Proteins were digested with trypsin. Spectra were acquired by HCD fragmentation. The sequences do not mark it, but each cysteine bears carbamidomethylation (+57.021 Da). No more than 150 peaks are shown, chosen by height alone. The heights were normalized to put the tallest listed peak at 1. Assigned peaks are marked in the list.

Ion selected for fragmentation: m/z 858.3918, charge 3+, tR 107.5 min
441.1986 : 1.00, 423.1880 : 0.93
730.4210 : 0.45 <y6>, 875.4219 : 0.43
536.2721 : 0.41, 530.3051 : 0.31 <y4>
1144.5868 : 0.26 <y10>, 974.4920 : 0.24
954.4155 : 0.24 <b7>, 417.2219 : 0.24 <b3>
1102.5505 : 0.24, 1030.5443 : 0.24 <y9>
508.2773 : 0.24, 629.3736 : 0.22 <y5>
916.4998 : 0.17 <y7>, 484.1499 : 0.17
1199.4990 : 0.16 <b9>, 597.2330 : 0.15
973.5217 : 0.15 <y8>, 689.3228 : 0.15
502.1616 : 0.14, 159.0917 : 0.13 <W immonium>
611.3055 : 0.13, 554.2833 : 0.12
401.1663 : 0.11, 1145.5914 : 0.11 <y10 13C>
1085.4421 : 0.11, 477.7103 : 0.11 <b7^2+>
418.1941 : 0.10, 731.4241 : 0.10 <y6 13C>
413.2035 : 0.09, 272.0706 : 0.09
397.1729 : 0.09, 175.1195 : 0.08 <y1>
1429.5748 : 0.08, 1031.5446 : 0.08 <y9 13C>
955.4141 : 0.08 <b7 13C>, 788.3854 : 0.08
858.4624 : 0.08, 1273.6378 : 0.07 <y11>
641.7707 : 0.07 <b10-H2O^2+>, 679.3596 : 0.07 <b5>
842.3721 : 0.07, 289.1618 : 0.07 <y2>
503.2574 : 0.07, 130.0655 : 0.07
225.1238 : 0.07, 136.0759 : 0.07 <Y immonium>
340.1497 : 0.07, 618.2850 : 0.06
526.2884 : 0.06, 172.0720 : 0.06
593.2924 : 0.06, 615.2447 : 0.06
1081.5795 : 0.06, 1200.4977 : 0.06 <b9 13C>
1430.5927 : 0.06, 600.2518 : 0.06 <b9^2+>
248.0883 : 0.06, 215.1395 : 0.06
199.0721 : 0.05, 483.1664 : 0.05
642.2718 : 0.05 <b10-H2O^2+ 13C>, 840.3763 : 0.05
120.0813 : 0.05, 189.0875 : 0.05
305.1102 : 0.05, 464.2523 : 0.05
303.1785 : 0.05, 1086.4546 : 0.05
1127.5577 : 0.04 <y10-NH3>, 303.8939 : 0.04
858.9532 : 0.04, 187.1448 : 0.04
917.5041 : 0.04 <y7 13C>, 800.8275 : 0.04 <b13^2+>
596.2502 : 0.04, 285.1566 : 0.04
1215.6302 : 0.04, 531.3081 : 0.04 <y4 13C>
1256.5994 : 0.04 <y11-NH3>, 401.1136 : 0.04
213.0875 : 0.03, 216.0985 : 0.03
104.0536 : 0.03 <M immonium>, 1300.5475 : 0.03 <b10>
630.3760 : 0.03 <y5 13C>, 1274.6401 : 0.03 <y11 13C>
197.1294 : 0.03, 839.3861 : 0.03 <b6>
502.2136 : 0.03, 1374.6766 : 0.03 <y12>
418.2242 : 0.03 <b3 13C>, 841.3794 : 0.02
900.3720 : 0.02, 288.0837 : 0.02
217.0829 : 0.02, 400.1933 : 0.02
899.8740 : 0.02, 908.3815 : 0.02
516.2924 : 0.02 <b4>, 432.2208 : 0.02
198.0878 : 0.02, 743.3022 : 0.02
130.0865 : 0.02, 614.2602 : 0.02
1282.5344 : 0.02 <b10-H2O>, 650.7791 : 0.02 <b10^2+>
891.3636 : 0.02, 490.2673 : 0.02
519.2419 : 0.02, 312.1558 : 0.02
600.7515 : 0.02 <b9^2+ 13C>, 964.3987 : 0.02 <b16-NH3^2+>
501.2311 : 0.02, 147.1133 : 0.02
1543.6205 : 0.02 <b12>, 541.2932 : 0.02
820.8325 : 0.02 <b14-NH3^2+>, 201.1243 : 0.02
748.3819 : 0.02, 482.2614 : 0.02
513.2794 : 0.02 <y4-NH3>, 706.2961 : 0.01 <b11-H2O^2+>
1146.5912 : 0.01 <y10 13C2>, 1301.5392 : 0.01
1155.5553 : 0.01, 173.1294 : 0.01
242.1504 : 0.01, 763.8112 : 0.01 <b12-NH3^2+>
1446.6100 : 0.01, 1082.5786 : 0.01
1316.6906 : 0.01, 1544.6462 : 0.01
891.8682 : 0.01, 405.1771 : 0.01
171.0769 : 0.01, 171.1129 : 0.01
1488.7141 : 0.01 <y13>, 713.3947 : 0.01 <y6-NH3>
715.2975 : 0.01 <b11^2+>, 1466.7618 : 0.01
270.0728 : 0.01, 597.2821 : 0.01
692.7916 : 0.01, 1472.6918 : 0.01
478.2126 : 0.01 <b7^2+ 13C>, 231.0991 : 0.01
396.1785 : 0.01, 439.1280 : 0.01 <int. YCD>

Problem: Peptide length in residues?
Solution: 21 residues long.

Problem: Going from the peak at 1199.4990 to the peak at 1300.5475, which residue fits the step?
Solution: The spacing of 101.0485 matches threonine (T), whose residue mass is 101.0477.

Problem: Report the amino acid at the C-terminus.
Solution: Arginine [R].

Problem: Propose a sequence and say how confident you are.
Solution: PYRVYCDMNTENGGWTVIQNR
Chance of being right: 99%

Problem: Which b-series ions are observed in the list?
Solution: b3, b4, b5, b6, b7, b9, b10, b11, b12 and b13.

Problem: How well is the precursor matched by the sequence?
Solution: From the calculated m/z, 858.3935, an error of -2.0 ppm follows.

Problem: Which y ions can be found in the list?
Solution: y1, y2, y4, y5, y6, y7, y8, y9, y10, y11, y12 and y13.